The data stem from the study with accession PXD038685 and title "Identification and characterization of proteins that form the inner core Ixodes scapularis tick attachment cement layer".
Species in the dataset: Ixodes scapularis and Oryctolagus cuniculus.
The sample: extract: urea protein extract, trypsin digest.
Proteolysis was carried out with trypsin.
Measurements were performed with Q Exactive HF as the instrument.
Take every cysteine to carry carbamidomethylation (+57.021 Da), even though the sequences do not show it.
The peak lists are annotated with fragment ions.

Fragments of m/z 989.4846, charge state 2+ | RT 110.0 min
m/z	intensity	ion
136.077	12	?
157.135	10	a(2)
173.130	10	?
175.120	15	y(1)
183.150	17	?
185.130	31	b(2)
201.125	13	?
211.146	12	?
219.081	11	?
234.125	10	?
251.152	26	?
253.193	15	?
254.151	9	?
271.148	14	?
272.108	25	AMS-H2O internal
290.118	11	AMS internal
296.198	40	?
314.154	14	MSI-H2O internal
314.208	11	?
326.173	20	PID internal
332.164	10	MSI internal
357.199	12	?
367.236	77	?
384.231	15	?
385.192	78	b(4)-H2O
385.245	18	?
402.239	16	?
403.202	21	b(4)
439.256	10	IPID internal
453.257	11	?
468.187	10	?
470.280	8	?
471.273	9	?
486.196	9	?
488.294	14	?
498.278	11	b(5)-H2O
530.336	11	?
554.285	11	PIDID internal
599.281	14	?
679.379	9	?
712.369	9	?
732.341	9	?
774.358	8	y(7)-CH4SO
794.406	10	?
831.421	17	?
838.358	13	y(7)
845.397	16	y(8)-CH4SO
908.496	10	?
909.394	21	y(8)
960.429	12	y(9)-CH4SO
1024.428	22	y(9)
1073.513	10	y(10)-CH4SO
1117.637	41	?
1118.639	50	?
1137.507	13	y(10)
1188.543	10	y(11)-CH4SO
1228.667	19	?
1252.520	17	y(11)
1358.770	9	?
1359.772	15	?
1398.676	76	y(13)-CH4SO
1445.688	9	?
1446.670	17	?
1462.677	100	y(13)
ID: IAMSIPIDIDAGMNM(ox)VDR [tentative] / IAMSIPIDIDAGM(ox)NMVDR [tentative]
Same sequence; the site is what is uncertain.
Protein: Putative vitellogenin-1 (A0A4D5RFE2); Position in protein: 499-516; Neutral mass: 1976.955 Da